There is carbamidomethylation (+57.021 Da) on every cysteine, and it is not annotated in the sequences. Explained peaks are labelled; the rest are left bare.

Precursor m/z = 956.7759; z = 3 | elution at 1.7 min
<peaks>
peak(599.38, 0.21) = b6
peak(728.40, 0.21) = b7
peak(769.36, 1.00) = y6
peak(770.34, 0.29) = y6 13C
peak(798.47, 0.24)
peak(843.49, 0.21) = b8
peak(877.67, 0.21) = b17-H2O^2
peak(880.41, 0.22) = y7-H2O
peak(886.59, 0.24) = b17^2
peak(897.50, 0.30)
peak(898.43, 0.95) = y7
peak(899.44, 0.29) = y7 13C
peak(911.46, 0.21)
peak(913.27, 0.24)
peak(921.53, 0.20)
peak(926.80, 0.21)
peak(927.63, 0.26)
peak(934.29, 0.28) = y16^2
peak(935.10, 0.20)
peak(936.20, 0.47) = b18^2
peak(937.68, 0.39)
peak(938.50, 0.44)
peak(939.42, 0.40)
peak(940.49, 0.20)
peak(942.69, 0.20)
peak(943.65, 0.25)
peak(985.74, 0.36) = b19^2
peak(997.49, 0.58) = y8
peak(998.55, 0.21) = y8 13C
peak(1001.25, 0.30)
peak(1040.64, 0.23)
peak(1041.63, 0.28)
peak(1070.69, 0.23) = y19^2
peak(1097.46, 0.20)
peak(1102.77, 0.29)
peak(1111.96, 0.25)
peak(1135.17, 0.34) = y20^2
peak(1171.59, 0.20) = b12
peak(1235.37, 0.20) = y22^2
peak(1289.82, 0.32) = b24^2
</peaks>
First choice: EGVITVEDGTGLQDELDVVEGM[Oxidation]QFDR as its M+1 isotope 90%
Molecular formula: C120H191N31O48S
Bonds covered: 11 of 25

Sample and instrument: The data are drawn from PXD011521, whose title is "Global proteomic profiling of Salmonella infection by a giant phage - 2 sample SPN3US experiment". The study profiles the proteome of Salmonella enterica serovar Typhimurium cells infected with the giant phage SPN3US. It compares them with an uninfected culture at 20 minutes post infection. Each sample's gel lane was cut into six slices that were analysed separately. The proteins had been digested by trypsin. The instrument was LTQ Orbitrap Velos. Fragment masses are of low resolution, good to about 0.5 m/z.